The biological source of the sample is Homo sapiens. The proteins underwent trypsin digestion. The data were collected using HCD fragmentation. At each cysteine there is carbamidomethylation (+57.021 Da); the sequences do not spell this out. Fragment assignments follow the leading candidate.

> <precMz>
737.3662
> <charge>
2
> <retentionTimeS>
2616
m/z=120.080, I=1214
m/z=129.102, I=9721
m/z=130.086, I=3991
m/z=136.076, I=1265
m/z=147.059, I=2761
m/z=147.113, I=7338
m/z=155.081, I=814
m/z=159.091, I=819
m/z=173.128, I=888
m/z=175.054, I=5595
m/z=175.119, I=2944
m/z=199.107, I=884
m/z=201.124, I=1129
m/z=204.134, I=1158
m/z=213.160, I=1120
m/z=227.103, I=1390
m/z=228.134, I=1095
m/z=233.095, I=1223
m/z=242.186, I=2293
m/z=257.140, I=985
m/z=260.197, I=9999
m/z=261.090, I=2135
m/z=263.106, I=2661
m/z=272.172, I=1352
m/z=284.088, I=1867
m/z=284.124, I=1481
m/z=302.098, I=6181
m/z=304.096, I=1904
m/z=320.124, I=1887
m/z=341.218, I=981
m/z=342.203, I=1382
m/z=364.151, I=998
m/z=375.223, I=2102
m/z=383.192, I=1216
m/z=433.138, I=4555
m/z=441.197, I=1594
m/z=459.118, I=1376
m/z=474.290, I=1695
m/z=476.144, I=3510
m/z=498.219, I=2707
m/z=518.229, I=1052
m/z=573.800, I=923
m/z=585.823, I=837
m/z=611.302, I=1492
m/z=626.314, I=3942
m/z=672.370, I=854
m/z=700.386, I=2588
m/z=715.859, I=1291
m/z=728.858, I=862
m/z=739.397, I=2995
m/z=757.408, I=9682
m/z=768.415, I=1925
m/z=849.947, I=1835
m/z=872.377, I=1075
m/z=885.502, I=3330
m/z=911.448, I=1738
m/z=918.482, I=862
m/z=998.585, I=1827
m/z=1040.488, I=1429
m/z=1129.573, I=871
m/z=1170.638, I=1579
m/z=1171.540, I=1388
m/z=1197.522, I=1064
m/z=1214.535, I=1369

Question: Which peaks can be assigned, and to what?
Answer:
260.20 → y2
129.10 → y1-H2O
757.41 → y7
147.11 → y1
302.10 → internal-EGD
175.05 → b1
130.09 → y1-NH3
476.14 → b4
885.50 → y8
739.40 → y7-H2O
147.06 → a1
700.39 → y6
242.19 → y2-H2O
375.22 → y3
304.10 → b2
284.09 → internal-EGD-H2O
998.59 → y9
474.29 → y4
441.20 → internal-PEVD
1170.64 → y11
284.12 → internal-GPE
227.10 → internal-PE
1214.54 → b11
383.19 → internal-GPEV
199.11 → internal-PE-CO
728.86 → precursor-NH3²⁺
585.82 → y11²⁺
155.08 → internal-GP

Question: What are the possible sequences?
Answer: (+43.01)-MEGDLKGPEVDIK
Est. probability: 0.99
Also possible: none close

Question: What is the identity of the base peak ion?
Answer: You are looking at y2 at m/z 260.197, which corresponds to the last 2 residues (IK), charge 1+.

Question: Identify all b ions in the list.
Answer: b1, b2, b4 and b11.

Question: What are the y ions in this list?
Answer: y1, y2, y3, y4, y6, y7, y8, y9 and y11.

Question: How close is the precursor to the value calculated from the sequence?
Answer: -0.2 ppm, based on a calculated m/z of 737.3663.